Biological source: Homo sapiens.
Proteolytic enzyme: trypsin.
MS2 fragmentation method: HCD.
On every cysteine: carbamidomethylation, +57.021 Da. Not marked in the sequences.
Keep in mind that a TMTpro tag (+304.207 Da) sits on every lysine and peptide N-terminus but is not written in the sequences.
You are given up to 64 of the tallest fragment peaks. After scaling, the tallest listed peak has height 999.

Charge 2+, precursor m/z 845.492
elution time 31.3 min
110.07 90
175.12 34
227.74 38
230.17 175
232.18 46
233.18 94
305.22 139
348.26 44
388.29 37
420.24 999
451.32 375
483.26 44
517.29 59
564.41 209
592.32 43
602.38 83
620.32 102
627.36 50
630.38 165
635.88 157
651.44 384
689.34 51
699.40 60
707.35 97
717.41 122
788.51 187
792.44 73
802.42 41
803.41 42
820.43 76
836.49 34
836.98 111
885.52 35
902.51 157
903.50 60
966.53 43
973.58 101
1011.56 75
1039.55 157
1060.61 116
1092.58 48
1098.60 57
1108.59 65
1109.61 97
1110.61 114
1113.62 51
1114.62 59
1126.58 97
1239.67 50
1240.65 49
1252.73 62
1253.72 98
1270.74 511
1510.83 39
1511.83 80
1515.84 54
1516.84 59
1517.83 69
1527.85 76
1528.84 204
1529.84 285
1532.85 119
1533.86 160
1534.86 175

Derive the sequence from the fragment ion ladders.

Precursor at m/z 845.492 and 2+, hence neutral mass 1688.969 Da.

y-ion ladder, read starting at the C-terminus, from H2O plus a proton (19.018):
y1 451.32: +432.30 = K(+304.21)
y2 564.41: +113.09 = L/I
y3 651.44: +87.03 = S
y 973.58: +322.14 = residues not identified by this step
y 1060.61: +87.03 = S
y 1270.74: +210.13 = a gap that may be L/I + P (this step gives no order)
MH+ exceeds the last y ion by 419.24, corresponding to D with the terminal +304.21

b series | from N-terminus | start H+ (1.007):
b1 420.24: +419.23 = D with the terminal +304.21
b2 517.29: +97.05 = P
b3 630.38: +113.09 = L/I
b4 717.41: +87.03 = S
b 1039.55: +322.14 = residues not identified by this step
b 1126.58: +87.03 = S
b 1239.67: +113.09 = L/I
Final b -> MH+ less water: 432.30 = K(+304.21)

So far the sequence reads DPLS[322.14 Da]SLK, with masses in place of the unread parts. Mass does not tell L from I, so L stands for either.

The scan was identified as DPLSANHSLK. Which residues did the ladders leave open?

Gap 322.14 -> ANH (322.139)
The peptide's calculated mass is 1688.971 Da.

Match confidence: confident, 99%
Peak annotations: 451.32 [y1] | 564.41 [y2] | 651.44 [y3] | 973.58 [y6] | 1060.61 [y7] | 1270.74 [y9] | 635.88 [y9++] | 420.24 [b1] | 517.29 [b2] | 630.38 [b3] | 717.41 [b4] | 1039.55 [b7] | 1126.58 [b8] | 1239.67 [b9] | 885.52 [y5-NH3] | 1252.73 [y9-H2O] | 1253.72 [y9-NH3] | 627.36 [y9-NH3++] | 699.40 [b4-H2O] | 602.38 [a3] | 1011.56 [a7] | 836.49 [precursor-H2O++] | 836.98 [precursor-NH3++] | 483.26 [PLSAN internal] | 620.32 [PLSANH internal] | 110.07 [immonium H] | 305.22 [tag ion]